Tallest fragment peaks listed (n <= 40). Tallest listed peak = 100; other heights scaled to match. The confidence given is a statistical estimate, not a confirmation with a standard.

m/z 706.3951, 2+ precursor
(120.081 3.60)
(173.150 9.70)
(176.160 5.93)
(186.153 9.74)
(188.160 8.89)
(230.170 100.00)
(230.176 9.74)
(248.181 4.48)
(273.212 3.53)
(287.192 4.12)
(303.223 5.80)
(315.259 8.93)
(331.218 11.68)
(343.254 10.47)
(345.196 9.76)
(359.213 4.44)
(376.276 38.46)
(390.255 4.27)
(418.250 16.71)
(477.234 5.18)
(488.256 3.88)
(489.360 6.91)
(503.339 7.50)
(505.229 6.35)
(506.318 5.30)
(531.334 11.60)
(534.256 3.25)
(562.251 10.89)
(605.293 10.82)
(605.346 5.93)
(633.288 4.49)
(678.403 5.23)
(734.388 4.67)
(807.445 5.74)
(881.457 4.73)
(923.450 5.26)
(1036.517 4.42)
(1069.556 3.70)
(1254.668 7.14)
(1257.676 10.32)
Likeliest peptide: [+229.1629]-TSLFENDK[+229.1629] (prob. 0.99)
PTMs: a TMT 6/10/11-plex tag on the N-terminus and a TMT 6/10/11-plex tag on K8 | Monoisotopic mass: 1410.7760 Da | Cleavages seen: 6 of 7 | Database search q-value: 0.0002 | Protein: Leucine zipper protein 1 (LUZP1, Q86V48) | Protein's organism: Homo sapiens
Fragment assignments: 230.170 (tag ion); 376.276 (y1); 418.250 (b2); 331.218 (b1); 531.334 (b3); 503.339 (a3); 605.346 (y3); 303.223 (a1); 807.445 (b5); 678.403 (b4); 477.234 (internal SLFE); 881.457 (y5); 734.388 (y4); 1036.517 (b7); 390.255 (a2); 120.081 (Imm-F)

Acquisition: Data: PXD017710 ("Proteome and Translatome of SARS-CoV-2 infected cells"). The sample was obtained from Homo sapiens. Recorded for this sample: run type: fraction series; material: cells; fraction: 4. Digestion enzyme: trypsin. MS instrument: Q Exactive HF | fragmentation: HCD.